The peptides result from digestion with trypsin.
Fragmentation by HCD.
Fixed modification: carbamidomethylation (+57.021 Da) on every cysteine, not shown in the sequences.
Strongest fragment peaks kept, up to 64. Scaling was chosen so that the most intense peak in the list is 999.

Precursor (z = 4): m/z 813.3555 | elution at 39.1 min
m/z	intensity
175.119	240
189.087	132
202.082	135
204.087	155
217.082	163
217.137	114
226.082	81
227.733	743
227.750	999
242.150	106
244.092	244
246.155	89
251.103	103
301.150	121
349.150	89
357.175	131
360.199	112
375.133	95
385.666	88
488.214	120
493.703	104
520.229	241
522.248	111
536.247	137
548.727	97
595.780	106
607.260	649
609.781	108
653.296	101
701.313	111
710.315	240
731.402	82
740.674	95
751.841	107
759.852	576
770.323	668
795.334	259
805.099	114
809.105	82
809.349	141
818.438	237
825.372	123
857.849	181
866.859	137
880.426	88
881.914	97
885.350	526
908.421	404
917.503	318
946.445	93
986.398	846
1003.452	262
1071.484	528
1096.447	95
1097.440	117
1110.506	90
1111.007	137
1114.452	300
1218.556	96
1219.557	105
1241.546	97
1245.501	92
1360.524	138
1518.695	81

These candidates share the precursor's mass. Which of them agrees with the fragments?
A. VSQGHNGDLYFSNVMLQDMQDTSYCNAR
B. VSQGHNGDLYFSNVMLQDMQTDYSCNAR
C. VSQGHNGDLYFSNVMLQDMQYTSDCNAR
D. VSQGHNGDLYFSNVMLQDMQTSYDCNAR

B: VSQGHNGDLYFSNVMLQDMQTDYSCNAR.

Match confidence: secure
Peak identities: y1+ at 175.119 | y2+ at 246.155 | y3+ at 360.199 | y4+ at 520.229 | y5+ at 607.260 | y6+ at 770.323 | y6++ at 385.666 | y7+ at 885.350 | y8+ at 986.398 | y8++ at 493.703 | y9+ at 1114.452 | y10+ at 1245.501 | y11+ at 1360.524 | y14++ at 866.859 | b8+ at 795.334 | b9+ at 908.421 | b10+ at 1071.484 | b10++ at 536.247 | b11+ at 1218.556 | b11++ at 609.781 | b12++ at 653.296 | b13++ at 710.315 | b14+ at 1518.695 | b14++ at 759.852 | b15++ at 825.372 | b16++ at 881.914 | b18++ at 1003.452 | y9-H2O+ at 1096.447 | y9-NH3+ at 1097.440 | y9-H2O++ at 548.727 | y14-H2O++ at 857.849 | b13-H2O++ at 701.313 | a9+ at 880.426 | p-NH3++++ at 809.105 | int. TD-CO at 189.087 | int. SN at 202.082 | int. TD at 217.082 | int. LQ at 242.150 | int. QD at 244.092 | int. YS at 251.103 | int. SNV at 301.150 | int. FSN at 349.150 | int. LQD at 357.175 | int. QDM at 375.133 | int. MLQD at 488.214 | p-NH3++++ isotope at 809.349 | b11+ isotope at 1219.557